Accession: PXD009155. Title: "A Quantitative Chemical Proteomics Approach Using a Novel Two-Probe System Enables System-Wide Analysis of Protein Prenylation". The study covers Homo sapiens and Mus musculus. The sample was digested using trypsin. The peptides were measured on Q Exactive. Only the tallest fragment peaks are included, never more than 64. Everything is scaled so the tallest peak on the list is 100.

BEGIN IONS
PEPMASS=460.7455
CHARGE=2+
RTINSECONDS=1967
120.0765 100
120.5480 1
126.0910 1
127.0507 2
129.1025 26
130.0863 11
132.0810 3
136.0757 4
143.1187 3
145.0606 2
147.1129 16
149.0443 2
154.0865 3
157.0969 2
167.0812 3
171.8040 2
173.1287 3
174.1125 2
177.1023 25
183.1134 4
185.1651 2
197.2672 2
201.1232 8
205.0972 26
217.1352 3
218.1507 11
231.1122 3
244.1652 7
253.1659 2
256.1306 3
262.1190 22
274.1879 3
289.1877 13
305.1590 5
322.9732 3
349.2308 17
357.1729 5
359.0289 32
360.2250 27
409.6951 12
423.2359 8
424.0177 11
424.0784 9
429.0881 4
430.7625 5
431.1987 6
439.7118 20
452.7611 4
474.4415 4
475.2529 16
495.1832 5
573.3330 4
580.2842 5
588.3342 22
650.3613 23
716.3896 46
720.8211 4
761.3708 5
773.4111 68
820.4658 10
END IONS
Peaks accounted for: 147.1129 (y1), 218.1507 (y2), 289.1877 (y3), 360.2250 (y4), 475.2529 (y5), 588.3342 (y6), 716.3896 (y8), 773.4111 (y9), 205.0972 (b2), 262.1190 (b3), 129.1025 (y1-H2O), 130.0863 (y1-NH3), 201.1232 (y2-NH3), 177.1023 (a2)
Leading candidate: FGGALDAAAK
Match confidence: 99%
Close rivals: none found
Formula: C41H65N11O13
Calculated mass: 919.4763 Da
Share of listed intensity explained: 48%
Bond coverage: 9 of 9